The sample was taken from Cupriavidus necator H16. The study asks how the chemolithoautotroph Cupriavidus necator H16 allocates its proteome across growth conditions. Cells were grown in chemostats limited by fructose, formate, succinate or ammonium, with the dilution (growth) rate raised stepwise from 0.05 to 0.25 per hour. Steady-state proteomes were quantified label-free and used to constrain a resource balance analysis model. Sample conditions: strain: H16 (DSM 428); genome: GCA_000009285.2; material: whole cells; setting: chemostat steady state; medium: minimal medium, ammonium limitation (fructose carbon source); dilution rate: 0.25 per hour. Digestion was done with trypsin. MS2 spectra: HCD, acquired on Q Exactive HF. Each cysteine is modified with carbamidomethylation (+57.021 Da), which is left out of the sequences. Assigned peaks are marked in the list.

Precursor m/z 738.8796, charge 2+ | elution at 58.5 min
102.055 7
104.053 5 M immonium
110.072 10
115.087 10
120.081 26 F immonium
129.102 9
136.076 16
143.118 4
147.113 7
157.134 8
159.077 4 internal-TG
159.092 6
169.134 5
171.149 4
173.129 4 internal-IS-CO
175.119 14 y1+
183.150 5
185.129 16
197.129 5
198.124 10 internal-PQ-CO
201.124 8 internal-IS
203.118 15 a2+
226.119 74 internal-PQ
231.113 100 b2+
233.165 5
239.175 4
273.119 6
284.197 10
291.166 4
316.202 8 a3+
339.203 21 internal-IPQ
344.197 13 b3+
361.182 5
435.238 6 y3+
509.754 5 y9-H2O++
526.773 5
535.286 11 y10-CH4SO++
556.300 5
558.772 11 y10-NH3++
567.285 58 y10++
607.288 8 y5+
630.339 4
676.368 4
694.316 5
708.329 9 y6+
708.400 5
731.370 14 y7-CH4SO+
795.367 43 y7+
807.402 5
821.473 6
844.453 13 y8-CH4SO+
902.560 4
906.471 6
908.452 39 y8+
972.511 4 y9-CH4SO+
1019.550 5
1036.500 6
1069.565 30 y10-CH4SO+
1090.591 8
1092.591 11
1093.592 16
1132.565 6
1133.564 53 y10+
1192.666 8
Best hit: [Delta:H(2)C(2)]-FGIPQISTGDM[Oxidation]LR
Match confidence: 0.85
Mods: an acetaldehyde adduct on the N-terminus and oxidation on M11
Monoisotopic mass: 1475.7443 Da
From protein: Adenylate kinase (adk, Q0KE20)
Residues: 24-36